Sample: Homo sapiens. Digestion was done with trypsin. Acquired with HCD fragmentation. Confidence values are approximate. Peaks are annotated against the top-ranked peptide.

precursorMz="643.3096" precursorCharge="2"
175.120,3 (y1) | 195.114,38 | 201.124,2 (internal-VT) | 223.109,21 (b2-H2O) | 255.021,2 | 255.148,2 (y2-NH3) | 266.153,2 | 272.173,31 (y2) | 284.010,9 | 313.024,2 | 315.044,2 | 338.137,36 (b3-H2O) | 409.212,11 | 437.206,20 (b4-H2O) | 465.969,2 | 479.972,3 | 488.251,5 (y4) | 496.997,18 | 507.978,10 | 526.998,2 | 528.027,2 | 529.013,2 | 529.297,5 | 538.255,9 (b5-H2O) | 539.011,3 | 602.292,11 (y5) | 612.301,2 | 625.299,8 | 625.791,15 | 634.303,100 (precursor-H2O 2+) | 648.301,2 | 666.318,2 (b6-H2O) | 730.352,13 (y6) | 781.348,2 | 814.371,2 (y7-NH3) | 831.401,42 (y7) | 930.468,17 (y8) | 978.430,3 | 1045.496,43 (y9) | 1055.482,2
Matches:
1. [+42.0106]-TPDVTQNSEPR [near certain]
Calculated mass: 1284.5946 Da
Error: +7.8 ppm
Explained intensity: 71%
Backbone bonds with an ion: 8 of 10
Taxon: Homo sapiens
Precursor neutral mass: 1284.605 Da
Residues the ladder does not order: T1-P2, S8-E9